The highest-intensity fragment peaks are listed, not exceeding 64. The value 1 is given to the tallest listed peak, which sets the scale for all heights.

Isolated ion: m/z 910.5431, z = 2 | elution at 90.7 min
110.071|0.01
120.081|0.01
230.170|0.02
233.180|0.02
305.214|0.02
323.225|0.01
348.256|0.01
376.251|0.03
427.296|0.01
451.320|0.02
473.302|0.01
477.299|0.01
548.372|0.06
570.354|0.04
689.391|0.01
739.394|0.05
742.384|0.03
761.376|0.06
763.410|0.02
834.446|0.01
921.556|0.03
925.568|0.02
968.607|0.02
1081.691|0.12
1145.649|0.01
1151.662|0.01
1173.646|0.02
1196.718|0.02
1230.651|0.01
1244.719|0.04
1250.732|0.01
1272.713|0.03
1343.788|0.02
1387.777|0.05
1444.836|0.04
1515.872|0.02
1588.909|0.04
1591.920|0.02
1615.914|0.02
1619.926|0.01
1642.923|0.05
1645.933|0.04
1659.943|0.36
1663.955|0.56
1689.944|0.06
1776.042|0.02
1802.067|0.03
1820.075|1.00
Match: unknown
Neutral mass: 1819.072 Da

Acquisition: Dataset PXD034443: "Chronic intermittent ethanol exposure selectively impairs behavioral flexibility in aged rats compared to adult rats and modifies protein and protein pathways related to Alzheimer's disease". Organism(s): Rattus norvegicus. Conditions of this sample: material: hippocampus; time: aged (70 weeks old at start); tmt mix: ethanol gavage and water gavage rats; fraction: 16. The protease here was trypsin. Spectrometer: Q Exactive HF.